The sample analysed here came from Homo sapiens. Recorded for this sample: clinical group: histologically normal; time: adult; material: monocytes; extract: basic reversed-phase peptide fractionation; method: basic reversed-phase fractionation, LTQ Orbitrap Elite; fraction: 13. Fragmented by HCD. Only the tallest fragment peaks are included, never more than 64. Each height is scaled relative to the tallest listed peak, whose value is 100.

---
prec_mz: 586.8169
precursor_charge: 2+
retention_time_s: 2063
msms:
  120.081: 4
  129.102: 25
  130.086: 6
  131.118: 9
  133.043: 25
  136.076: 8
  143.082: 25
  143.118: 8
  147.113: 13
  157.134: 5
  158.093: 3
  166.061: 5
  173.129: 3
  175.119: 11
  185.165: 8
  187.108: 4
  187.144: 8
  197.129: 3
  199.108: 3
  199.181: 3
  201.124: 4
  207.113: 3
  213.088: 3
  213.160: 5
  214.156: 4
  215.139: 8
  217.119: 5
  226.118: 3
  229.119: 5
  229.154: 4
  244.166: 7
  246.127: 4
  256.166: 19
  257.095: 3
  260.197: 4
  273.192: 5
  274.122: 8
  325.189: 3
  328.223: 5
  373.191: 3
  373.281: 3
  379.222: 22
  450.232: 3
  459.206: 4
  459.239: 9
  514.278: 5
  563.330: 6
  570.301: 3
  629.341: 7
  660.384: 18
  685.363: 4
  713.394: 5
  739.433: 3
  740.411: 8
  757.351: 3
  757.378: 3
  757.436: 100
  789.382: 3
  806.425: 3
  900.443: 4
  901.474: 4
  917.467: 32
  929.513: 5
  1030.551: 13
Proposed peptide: [Carbamyl]-VLC[Carbamidomethyl]PPRYPK (99%)
Monoisotopic mass: 1171.6172 Da
Precursor error: +1.7 ppm
Explained intensity: 64%
Protein match: Chloride intracellular channel protein 1 (CLIC1, O00299)
Residues: 87-95
Observed mass: 1171.619 Da
Order not shown by the fragments: R6-Y7
Annotated peaks: y1-H2O at 129.10, y1-NH3 at 130.09, imm. C(cam) at 133.04, imm. Y at 136.08, b1 at 143.08, y1 at 147.11, y2 at 244.17, int. LC[Carbamidomethyl]-CO at 246.13, b2 at 256.17, int. LC[Carbamidomethyl] at 274.12, y6++ at 379.22, y7++ at 459.24, int. PPRY at 514.28, y4 at 563.33, y5 at 660.38, y6-NH3 at 740.41, y6 at 757.44, y7-NH3 at 900.44, y7 at 917.47, y8 at 1030.55